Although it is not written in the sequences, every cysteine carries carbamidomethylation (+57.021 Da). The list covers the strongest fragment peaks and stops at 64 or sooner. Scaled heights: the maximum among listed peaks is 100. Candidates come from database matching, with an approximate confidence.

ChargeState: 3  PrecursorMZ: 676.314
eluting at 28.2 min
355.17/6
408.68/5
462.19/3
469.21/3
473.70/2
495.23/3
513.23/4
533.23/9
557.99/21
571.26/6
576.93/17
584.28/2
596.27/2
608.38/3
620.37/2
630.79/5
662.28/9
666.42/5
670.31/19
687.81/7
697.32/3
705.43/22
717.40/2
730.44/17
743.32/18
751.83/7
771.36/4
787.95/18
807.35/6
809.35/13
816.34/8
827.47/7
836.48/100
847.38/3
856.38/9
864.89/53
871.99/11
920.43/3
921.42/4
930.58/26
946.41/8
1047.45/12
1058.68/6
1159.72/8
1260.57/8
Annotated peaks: y4+ at 462.19 | y5+ +A at 533.23 | y6+ +E at 662.28 | y7+ +F at 809.35 | y8+ +H at 946.41 | y8++ at 473.70 | y9+ +T at 1047.45 | y11+ +GK[+27.9949] at 1260.57 | y11++ at 630.79 | y12++ +N at 687.81 | y13++ +Q at 751.83 | y14++ +E at 816.34 | y15++ +P at 864.89 | y16++ +L at 921.42 | y13-NH3++ at 743.32 | y15-NH3++ at 856.38 | b8-NH3+ at 807.35 | precursor-H2O+++ at 670.31
Best hit: QGLPEQNGK[+27.9949]THFEAGDDR
Match confidence: 0.85
Elemental formula: C84H127N27O32
Bond coverage: 12 of 17
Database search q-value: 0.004
Observed mass: 2025.920 Da

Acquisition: organism=Arabidopsis thaliana. Sample details: strain: Col-0; time: 2.5 weeks growth; medium: soil, 16 hour photoperiod. Enzymatic digestion was performed using trypsin. The instrument in this experiment was Q Exactive.